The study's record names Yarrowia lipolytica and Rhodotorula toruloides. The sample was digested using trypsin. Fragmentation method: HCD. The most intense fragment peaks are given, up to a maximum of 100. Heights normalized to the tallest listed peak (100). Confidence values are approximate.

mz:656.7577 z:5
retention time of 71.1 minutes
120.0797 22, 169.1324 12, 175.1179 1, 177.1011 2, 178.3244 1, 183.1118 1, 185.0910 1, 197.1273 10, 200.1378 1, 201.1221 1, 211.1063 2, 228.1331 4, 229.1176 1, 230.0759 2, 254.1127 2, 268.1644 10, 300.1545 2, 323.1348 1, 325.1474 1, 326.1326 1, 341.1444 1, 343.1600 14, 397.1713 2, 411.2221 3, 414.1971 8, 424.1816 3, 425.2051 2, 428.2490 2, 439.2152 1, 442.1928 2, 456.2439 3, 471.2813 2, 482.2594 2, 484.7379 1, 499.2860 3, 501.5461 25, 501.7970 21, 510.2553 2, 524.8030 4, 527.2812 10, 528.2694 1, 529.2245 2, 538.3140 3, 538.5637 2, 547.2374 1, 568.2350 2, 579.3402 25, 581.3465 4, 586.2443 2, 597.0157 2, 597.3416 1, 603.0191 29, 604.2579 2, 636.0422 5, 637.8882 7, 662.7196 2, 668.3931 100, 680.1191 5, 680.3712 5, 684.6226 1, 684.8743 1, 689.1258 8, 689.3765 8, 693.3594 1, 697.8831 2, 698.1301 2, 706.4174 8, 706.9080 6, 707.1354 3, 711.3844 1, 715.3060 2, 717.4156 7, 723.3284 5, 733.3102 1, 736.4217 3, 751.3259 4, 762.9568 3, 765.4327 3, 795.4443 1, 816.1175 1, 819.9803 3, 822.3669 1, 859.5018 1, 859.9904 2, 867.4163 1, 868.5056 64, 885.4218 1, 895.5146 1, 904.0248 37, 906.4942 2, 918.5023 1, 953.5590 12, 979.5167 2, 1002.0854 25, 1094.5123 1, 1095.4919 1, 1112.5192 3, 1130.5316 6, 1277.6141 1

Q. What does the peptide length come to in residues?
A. The peptide is 31 residues long.

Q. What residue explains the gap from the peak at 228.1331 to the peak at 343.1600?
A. Here the gap is 115.0269, a match for aspartate (D) with its residue mass of 115.0269.

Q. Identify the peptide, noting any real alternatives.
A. LNDLAPSSSTSGFPVAPNLHLIPRPVHSLSR (secure)

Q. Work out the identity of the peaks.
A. 175.1179: y1; 795.4443: y7; 524.8030: y9++; 581.3465: y10++; 637.8882: y11++; 706.4174: y12++; 471.2813: y12+++; 762.9568: y13++; 819.9803: y14++; 868.5056: y15++; 579.3402: y15+++; 904.0248: y16++; 603.0191: y16+++; 953.5590: y17++; 636.0422: y17+++; 1002.0854: y18++; 668.3931: y18+++; 717.4156: y19+++; 736.4217: y20+++; 765.4327: y21+++; 918.5023: y26+++; 228.1331: b2; 343.1600: b3; 456.2439: b4; 527.2812: b5; 885.4218: b9; 1130.5316: b12; 859.5018: y15-H2O++; 859.9904: y15-NH3++; 895.5146: y16-NH3++; 211.1063: b2-NH3; 325.1474: b3-H2O; 326.1326: b3-NH3; 439.2152: b4-NH3; 510.2553: b5-NH3; 693.3594: b7-H2O; 867.4163: b9-H2O; 1112.5192: b12-H2O; 200.1378: a2; 428.2490: a4; 499.2860: a5; 169.1324: int(PV-CO); 183.1118: int(SL-H2O); 185.0910: int(PS); 197.1273: int(PV); 201.1221: int(SL); 229.1176: int(DL); 230.0759: int(ND); 268.1644: int(PVA); 300.1545: int(DLA); 414.1971: int(NDLA); 547.2374: int(PSSSTS); 120.0797: immonium F

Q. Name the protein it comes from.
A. RHTO0S02e15148g1_1 (RHTO0S_02e15148g, A0A061AK32, Rhodotorula toruloides), residues 147 to 177; the same sequence is also encoded elsewhere (other genes: 2).

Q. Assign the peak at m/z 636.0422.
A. m/z 636.0422 = y17+++; the last 17 residues (VAPNLHLIPRPVHSLSR), charge 3+.